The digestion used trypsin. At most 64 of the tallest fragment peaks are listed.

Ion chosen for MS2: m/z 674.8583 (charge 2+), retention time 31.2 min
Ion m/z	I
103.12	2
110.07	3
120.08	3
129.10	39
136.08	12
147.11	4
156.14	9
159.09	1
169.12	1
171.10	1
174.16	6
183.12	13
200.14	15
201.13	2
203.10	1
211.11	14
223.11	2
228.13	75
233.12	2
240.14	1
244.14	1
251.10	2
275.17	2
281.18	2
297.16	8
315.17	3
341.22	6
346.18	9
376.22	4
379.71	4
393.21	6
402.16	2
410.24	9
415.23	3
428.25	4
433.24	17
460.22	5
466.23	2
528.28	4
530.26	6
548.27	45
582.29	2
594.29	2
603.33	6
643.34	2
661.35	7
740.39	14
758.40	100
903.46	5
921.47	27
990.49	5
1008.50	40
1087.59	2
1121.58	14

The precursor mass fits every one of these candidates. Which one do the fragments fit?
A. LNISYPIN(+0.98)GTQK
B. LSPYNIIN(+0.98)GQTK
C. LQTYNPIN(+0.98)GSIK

Candidate A: LNISYPIN(+0.98)GTQK.

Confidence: 99%
Peak identities: 275.17 is y2 +QK; 376.22 is y3 +T; 433.24 is y4 +G; 548.27 is y5 +N(+0.98); 661.35 is y6 +I; 758.40 is y7 +P; 379.71 is y7^2; 921.47 is y8 +Y; 1008.50 is y9 +S; 1121.58 is y10 +I; 228.13 is b2 +LN; 341.22 is b3 +I; 428.25 is b4 +S; 129.10 is y1-H2O; 415.23 is y4-H2O; 530.26 is y5-H2O; 643.34 is y6-H2O; 740.39 is y7-H2O; 903.46 is y8-H2O; 990.49 is y9-H2O; 211.11 is b2-NH3; 410.24 is b4-H2O; 200.14 is a2; 223.11 is SY-CO internal; 251.10 is SY internal; 315.17 is NIS internal; 402.16 is N(+0.98)GTQ internal; 136.08 is imm Y